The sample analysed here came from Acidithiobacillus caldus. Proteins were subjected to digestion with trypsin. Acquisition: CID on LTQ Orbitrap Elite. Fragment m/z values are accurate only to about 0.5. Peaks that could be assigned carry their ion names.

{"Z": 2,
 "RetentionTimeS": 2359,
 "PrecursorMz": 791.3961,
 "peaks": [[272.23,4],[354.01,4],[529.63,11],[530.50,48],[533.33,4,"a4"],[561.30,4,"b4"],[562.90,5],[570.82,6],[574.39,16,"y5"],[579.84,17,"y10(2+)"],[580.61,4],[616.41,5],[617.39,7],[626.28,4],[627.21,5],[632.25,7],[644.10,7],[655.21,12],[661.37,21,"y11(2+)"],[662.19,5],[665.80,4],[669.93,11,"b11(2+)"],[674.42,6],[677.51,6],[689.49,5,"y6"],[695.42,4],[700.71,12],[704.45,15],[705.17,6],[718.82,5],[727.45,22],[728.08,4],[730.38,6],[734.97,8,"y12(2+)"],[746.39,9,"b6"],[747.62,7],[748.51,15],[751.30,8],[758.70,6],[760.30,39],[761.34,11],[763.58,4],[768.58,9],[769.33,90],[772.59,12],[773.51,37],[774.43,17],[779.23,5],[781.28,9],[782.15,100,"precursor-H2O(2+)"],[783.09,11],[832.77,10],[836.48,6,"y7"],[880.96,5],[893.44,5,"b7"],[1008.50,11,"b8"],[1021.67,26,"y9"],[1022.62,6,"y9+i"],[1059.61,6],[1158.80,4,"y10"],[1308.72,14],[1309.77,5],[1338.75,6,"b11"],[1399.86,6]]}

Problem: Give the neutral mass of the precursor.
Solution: The neutral mass is 1580.778 Da, from (m/z − 1.00728) × 2.

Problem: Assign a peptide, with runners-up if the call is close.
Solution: {"LFYHGQFDSSRPK": 0.99}

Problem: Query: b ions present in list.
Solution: b4, b6, b7, b8 and b11.

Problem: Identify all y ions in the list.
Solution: y5, y6, y7, y9, y10, y11 and y12.

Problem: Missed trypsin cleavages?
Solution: No, none.

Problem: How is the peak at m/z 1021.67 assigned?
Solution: m/z 1021.67: y9, the last 9 residues (GQFDSSRPK), charge 1+.